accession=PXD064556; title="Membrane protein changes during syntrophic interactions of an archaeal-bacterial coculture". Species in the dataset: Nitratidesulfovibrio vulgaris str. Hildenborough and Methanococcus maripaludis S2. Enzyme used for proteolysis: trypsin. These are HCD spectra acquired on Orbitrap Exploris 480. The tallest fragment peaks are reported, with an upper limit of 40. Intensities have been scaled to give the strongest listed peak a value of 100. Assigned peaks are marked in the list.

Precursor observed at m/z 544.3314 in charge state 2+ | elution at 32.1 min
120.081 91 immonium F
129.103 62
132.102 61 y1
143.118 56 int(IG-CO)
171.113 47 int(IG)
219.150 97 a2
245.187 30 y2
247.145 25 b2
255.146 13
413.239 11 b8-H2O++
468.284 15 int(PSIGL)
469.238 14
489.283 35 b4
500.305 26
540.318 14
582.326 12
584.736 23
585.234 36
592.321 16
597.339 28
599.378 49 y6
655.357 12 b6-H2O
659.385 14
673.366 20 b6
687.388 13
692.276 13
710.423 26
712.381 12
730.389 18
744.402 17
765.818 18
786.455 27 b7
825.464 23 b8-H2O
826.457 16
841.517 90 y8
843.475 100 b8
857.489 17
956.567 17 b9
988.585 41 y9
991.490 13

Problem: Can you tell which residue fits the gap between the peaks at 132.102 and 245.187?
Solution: The step is 113.085; leucine or isoleucine (L/I) has residue mass 113.084 and matches it.

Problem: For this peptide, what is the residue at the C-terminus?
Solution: That is leucine or isoleucine (L/I).

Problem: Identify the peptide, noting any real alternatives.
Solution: VFKNPSIGLL
ID confidence: firm

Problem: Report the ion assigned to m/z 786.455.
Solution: Peak m/z 786.455 -> b7: the first 7 residues (VFKNPSI), charge 1+.

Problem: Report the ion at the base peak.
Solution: The ion at m/z 843.475 is b8, corresponding to the first 8 residues (VFKNPSIG), charge 1+.

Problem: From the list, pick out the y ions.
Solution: y1, y2, y6, y8 and y9.